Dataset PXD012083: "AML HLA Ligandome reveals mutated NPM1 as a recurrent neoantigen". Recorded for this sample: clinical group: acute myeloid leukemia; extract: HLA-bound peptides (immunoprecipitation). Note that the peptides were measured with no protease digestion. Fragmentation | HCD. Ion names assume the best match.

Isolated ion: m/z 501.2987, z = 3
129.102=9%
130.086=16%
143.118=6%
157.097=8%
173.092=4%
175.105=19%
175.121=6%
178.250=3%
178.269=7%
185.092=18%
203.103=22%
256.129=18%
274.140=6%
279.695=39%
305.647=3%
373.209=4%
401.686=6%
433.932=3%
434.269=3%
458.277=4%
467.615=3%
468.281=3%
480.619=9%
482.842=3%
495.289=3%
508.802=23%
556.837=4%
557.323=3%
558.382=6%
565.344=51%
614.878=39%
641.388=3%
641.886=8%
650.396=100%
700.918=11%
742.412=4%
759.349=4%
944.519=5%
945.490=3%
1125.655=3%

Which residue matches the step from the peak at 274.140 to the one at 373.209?
The interval measures 99.069 and matches valine (V), residue mass 99.068.

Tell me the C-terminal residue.
Arginine, R.

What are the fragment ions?
173.092: internal-TA
175.105: a2
175.121: y1
185.092: b2-H2O
203.103: b2
256.129: b3-H2O
274.140: b3
279.695: y4++
373.209: b4
433.932: y11+++
434.269: y11+++ isotope
458.277: y7++
467.615: y12+++
468.281: b5-H2O
508.802: y8++
558.382: y4
565.344: y9++
614.878: y10++
641.388: y11-H2O++
641.886: y11-NH3++
650.396: y11++
700.918: y12++

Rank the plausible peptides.
- TTAVITNKDVRKR	0.99